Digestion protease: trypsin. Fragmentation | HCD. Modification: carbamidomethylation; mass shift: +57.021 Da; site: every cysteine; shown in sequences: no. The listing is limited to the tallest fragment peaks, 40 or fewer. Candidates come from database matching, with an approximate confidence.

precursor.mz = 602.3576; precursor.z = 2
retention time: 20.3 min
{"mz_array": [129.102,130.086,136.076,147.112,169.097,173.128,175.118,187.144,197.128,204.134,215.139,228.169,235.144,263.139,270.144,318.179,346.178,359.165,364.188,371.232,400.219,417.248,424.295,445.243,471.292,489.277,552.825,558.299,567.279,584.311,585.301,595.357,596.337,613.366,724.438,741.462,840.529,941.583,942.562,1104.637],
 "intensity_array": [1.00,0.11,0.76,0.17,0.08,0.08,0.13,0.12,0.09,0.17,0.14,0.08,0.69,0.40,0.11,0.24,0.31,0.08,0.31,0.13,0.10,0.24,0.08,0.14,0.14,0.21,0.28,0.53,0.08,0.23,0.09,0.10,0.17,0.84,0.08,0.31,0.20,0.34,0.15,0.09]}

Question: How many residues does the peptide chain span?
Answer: The peptide has 11 residues.

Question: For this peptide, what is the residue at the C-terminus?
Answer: Lysine, K.

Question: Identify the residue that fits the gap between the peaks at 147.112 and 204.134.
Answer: Here the gap is 57.022, a match for glycine (G) with its residue mass of 57.021.

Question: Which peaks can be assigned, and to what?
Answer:
* 129.102 = y1-H2O
* 130.086 = y1-NH3
* 136.076 = Y immonium
* 147.112 = y1
* 197.128 = internal-PV
* 204.134 = y2
* 228.169 = internal-VK
* 235.144 = a2
* 263.139 = b2
* 318.179 = y3
* 346.178 = b3-H2O
* 364.188 = b3
* 371.232 = y7++
* 400.219 = y4-NH3
* 417.248 = y4
* 424.295 = internal-VKPV
* 445.243 = b4-H2O
* 471.292 = y9++
* 552.825 = y10++
* 596.337 = y6-NH3
* 613.366 = y6
* 724.438 = y7-NH3
* 741.462 = y7
* 840.529 = y8
* 941.583 = y9
* 1104.637 = y10

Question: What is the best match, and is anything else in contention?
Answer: VYTVKPVVNGK - almost certain

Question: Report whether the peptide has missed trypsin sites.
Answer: No, none.

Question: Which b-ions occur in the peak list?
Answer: b2 and b3.

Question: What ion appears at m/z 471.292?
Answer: m/z 471.292 represents y9++, namely the last 9 residues (TVKPVVNGK), charge 2+.

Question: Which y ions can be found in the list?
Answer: y1, y2, y3, y4, y6, y7, y8, y9 and y10.